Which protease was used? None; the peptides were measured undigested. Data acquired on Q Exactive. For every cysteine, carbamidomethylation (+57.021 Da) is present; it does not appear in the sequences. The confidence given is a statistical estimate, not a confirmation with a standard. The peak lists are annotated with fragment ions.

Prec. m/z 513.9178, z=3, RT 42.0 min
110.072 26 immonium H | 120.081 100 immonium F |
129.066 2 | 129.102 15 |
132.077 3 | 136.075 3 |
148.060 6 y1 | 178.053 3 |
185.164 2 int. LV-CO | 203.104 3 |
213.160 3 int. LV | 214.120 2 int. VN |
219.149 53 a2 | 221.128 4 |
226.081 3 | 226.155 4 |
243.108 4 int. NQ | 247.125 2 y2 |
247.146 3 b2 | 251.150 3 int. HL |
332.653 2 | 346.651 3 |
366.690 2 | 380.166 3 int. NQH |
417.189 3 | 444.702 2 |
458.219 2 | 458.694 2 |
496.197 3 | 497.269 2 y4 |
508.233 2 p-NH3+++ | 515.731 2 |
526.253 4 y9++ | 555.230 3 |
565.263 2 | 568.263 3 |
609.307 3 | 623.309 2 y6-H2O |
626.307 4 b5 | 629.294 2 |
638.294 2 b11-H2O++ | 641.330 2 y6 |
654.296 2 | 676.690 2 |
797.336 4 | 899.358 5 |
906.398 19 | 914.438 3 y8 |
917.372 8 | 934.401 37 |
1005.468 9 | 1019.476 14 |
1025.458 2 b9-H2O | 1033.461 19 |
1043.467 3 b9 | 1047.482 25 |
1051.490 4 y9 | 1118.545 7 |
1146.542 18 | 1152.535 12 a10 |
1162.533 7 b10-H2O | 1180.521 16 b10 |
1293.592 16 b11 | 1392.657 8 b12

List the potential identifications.
FVNQHLCGSHLVE
Posterior probability: 99%
Alternative assignments: none found

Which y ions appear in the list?
y1, y2, y4, y6, y8 and y9.

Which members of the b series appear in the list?
b2, b5, b9, b10, b11 and b12.

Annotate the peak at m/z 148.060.
Peak at m/z 148.060, assigned y1: the last residue (E), charge 1+.